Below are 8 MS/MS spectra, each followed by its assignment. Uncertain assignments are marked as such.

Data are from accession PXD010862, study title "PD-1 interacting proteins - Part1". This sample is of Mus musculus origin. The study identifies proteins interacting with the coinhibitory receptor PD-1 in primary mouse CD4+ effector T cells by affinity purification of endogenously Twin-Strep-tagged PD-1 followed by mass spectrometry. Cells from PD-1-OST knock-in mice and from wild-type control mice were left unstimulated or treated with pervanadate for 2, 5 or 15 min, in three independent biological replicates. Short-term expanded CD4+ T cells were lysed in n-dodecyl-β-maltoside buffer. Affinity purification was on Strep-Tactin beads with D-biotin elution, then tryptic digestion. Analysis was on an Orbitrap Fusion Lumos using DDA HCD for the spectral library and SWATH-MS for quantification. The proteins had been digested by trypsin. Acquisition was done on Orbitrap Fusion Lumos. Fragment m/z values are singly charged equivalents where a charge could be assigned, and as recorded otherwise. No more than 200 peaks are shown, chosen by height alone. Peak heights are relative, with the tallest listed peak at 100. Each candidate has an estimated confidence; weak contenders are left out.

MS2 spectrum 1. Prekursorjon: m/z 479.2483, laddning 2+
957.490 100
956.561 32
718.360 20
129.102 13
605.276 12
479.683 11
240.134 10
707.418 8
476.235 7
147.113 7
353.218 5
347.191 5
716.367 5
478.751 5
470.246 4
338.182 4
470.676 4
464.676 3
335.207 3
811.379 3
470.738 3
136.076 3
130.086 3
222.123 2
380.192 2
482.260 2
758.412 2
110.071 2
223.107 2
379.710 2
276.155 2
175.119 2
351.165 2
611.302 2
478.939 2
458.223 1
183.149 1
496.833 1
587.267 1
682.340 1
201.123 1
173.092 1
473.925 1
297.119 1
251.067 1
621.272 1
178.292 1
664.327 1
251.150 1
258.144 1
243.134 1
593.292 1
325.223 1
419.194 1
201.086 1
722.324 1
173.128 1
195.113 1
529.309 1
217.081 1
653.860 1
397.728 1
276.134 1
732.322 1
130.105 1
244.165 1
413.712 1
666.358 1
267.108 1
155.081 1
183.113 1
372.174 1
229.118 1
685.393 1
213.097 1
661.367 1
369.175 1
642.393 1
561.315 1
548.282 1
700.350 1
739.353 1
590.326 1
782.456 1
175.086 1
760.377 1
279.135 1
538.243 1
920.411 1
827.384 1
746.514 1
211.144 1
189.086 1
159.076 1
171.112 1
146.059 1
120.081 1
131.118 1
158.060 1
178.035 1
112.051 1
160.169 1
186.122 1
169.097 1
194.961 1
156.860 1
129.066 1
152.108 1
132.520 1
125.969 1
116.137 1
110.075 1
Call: KELEAQ[Ammonia-loss]EK
Match probability: 0.65
Alternative assignments: KELEQ[Ammonia-loss]AEK, 0.05; none of these, 0.30
The order of two neighbouring residues is in doubt.
Matched peaks (first sequence): 147.113 is y1; 276.155 is y2; 458.223 is y4; 587.267 is y5; 700.350 is y6; 258.144 is b2; 682.340 is b6; 811.379 is b7; 129.102 is y1-H2O; 130.086 is y1-NH3; 369.175 is y3-H2O; 240.134 is b2-H2O; 353.218 is b3-H2O; 482.260 is b4-H2O; 664.327 is b6-H2O; 470.246 is prec-H2O²⁺; 470.738 is prec-NH3²⁺; 957.490 is prec; 130.105 is y1-H2O iso1

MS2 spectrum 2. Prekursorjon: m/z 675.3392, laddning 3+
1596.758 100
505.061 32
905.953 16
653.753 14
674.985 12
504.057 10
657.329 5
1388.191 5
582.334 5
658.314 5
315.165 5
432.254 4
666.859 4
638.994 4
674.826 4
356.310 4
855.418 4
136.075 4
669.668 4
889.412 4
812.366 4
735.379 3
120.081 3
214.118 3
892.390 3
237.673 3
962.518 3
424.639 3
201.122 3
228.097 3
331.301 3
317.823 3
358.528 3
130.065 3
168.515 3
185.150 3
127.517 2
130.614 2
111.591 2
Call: VNTIPGFDGVVKDADEAVR + a sodium ion in place of a proton (+21.982 Da) (site open)
Match probability: 0.40
Alternative assignments: none of these, 0.60
Matched peaks: 1596.758 is y15; 855.418 is y16²⁺; 905.953 is y17²⁺; 214.118 is b2; 315.165 is b3; 582.334 is b6; 669.668 is prec-NH3³⁺; 120.081 is imm. F

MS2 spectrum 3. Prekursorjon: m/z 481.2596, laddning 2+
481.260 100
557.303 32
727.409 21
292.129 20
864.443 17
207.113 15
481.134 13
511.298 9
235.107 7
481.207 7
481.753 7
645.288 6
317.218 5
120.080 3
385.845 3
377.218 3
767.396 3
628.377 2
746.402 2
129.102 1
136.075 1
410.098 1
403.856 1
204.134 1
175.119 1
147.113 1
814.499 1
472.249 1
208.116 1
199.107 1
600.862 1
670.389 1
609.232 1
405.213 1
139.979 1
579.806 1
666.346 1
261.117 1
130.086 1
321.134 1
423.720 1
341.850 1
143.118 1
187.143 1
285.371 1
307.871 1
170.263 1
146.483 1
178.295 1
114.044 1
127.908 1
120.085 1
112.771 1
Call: SFGLPS[Formyl]IGR
Match probability: 0.85
Alternative assignments: none of these, 0.15
Matched peaks: 175.119 is y1; 557.303 is y5; 670.389 is y6; 727.409 is y7; 235.107 is b2; 292.129 is b3; 405.213 is b4; 207.113 is a2; 377.218 is a4; 472.249 is prec-H2O²⁺; 481.260 is prec²⁺; 120.080 is imm. F; 208.116 is a2 iso1

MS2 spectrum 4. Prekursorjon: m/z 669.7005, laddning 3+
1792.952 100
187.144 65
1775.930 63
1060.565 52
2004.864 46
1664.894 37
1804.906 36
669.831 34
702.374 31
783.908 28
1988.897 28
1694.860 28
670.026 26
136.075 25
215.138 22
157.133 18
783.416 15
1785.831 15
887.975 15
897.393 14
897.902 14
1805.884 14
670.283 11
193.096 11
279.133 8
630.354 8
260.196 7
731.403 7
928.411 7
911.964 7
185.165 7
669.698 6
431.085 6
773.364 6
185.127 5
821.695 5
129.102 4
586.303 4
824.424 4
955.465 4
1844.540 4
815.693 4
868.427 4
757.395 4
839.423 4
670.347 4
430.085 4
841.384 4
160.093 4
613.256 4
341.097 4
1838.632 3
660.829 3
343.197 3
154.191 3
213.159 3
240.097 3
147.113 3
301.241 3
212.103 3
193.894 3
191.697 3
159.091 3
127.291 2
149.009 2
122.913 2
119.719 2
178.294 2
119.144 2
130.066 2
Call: TIQVENS[Formyl]HLILTGAGALNK
Match probability: 0.25
Alternative assignments: none of these, 0.75
Matched peaks: 147.113 is y1; 630.354 is y7; 731.403 is y8; 783.416 is y15²⁺; 1664.894 is y16; 1792.952 is y17; 215.138 is b2; 343.197 is b3; 129.102 is y1-H2O; 1775.930 is y17-NH3; 887.975 is y17-H2O²⁺; 187.144 is a2; 669.698 is prec³⁺; 157.133 is AL-CO internal; 185.127 is AL internal

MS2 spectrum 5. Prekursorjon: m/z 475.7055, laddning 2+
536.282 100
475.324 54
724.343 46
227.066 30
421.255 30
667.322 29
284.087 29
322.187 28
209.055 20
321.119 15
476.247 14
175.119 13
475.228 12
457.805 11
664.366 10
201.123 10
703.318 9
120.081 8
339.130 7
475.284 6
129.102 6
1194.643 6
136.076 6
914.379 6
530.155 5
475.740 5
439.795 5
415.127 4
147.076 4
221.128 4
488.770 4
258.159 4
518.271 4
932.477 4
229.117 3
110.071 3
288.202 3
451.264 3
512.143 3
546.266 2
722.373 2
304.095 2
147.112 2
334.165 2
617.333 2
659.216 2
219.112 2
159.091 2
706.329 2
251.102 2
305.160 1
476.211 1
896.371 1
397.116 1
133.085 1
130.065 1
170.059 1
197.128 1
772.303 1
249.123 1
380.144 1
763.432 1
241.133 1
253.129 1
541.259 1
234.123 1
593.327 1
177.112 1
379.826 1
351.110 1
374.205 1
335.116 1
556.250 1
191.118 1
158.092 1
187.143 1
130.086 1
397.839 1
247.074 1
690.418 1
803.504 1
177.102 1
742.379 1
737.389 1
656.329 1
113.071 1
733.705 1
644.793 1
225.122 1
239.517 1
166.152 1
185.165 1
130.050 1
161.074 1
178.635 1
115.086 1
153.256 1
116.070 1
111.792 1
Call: EN[Ammonia-loss]GMDVFR
Match probability: 0.75
Alternative assignments: none of these, 0.25
Matched peaks: 175.119 is y1; 322.187 is y2; 421.255 is y3; 536.282 is y4; 667.322 is y5; 334.165 is y5²⁺; 724.343 is y6; 227.066 is b2; 284.087 is b3; 415.127 is b4; 530.155 is b5; 158.092 is y1-NH3; 305.160 is y2-NH3; 518.271 is y4-H2O; 706.329 is y6-H2O; 209.055 is b2-H2O; 397.116 is b4-H2O; 512.143 is b5-H2O; 247.074 is MD internal; 304.095 is GMD internal; 120.081 is imm. F

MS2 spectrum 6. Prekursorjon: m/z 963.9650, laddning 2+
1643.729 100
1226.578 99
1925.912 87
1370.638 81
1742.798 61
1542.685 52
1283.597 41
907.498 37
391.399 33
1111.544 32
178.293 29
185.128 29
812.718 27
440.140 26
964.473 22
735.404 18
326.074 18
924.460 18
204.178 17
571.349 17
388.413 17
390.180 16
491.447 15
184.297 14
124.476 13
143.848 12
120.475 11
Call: IAVTGDSGN[Deamidated]GM[Oxidation]SSFINALR
Match probability: 0.90
Matched peaks: 907.498 is y8; 1111.544 is y10; 1226.578 is y11; 1283.597 is y12; 1370.638 is y13; 1542.685 is y15; 1643.729 is y16; 1742.798 is y17; 185.128 is b2

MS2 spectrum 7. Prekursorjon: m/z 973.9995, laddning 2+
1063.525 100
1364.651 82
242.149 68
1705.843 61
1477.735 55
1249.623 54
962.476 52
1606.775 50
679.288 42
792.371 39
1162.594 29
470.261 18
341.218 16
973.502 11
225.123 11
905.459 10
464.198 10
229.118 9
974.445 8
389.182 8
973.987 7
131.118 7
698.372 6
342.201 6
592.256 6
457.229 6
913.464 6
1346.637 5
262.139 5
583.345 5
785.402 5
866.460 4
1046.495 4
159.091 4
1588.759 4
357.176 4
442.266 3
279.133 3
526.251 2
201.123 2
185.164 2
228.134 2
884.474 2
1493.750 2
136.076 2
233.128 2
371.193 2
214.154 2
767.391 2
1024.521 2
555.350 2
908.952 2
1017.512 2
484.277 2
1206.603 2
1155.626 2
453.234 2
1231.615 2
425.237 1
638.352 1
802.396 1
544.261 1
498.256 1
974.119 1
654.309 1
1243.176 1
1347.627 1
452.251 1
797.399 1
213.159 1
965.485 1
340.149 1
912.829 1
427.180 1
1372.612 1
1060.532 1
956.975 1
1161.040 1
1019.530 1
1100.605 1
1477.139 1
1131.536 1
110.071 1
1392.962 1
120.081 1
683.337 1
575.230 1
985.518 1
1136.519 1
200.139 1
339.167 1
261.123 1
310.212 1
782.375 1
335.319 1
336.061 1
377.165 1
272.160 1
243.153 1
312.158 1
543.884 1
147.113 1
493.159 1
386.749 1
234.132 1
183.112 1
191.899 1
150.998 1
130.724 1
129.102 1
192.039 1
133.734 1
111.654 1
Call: LQVELDSVTGLLSQSDS[Formyl]K
Match probability: 0.85
Alternative assignments: none of these, 0.15
Matched peaks: 147.113 is y1; 262.139 is y2; 377.165 is y3; 464.198 is y4; 592.256 is y5; 679.288 is y6; 792.371 is y7; 905.459 is y8; 962.476 is y9; 1063.525 is y10; 1162.594 is y11; 1249.623 is y12; 1364.651 is y13; 1477.735 is y14; 1606.775 is y15; 1705.843 is y16; 242.149 is b2; 341.218 is b3; 470.261 is b4; 583.345 is b5; 698.372 is b6; 785.402 is b7; 884.474 is b8; 985.518 is b9; 1155.626 is b11; 129.102 is y1-H2O; 575.230 is y5-NH3; 1046.495 is y10-NH3; 1231.615 is y12-H2O; 1346.637 is y13-H2O; 1588.759 is y15-H2O; 225.123 is b2-NH3; 452.251 is b4-H2O; 453.234 is b4-NH3; 767.391 is b7-H2O; 866.460 is b8-H2O; 1024.521 is b10-H2O; 214.154 is a2; 442.266 is a4; 555.350 is a5; 965.485 is prec-NH3²⁺; 183.112 is VT-H2O internal; 200.139 is QV-CO internal; 201.123 is VT internal; 228.134 is QV internal; 229.118 is VE internal; 272.160 is TGL internal; 339.167 is QVE-H2O internal; 342.201 is VEL internal; 357.176 is QVE internal; 457.229 is VELD internal; 243.153 is b2 iso1

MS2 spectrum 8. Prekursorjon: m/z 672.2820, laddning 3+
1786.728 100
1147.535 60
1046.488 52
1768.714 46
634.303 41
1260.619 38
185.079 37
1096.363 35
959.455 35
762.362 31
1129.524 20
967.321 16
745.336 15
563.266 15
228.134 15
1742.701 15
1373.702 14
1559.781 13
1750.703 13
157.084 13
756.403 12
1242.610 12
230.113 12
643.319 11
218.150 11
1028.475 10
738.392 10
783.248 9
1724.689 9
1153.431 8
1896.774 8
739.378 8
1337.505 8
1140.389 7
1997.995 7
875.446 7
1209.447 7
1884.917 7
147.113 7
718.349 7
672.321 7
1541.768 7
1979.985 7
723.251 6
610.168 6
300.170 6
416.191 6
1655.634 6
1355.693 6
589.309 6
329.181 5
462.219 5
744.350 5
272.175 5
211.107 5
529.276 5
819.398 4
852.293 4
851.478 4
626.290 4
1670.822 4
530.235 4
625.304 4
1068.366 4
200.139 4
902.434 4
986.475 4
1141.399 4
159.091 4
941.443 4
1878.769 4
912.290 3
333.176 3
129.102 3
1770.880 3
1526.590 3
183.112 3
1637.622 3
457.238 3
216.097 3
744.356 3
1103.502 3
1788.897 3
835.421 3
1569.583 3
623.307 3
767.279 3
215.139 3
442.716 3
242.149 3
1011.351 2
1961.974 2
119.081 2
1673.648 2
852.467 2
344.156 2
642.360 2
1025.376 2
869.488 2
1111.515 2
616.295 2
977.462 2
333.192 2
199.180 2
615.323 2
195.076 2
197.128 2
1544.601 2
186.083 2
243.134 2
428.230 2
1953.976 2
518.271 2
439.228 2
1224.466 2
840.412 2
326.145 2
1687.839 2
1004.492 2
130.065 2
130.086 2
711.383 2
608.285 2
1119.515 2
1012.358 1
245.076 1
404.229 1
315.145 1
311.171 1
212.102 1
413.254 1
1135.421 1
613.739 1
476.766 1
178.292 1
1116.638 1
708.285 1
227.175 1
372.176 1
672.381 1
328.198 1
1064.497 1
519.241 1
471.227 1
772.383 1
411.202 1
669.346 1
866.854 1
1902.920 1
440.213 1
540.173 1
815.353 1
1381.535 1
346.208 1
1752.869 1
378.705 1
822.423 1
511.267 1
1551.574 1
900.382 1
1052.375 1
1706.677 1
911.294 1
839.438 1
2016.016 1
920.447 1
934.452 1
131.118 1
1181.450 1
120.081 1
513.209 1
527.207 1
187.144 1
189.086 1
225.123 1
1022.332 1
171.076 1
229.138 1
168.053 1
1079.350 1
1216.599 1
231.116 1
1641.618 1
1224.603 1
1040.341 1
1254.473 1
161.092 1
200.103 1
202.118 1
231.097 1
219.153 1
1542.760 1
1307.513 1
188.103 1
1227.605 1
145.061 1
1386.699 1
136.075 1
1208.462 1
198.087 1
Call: TQLEELEDELQATEDAK + an iron(III) ion in place of three protons (+52.911 Da) (site open)
Match probability: 0.90
Matched peaks: 147.113 is y1; 218.150 is y2; 333.176 is y3; 462.219 is y4; 563.266 is y5; 634.303 is y6; 762.362 is y7; 875.446 is y8; 1004.492 is y9; 1119.515 is y10; 230.113 is b2; 767.279 is b6; 1011.351 is b8; 1140.389 is b9; 1381.535 is b11; 129.102 is y1-H2O; 130.086 is y1-NH3; 200.139 is y2-H2O; 616.295 is y6-H2O; 744.350 is y7-H2O; 745.336 is y7-NH3; 986.475 is y9-H2O; 212.102 is b2-H2O; 202.118 is a2; 372.176 is ELE internal; 219.153 is y2 iso1; 231.116 is b2 iso1; 1012.358 is b8 iso1; 1141.399 is b9 iso1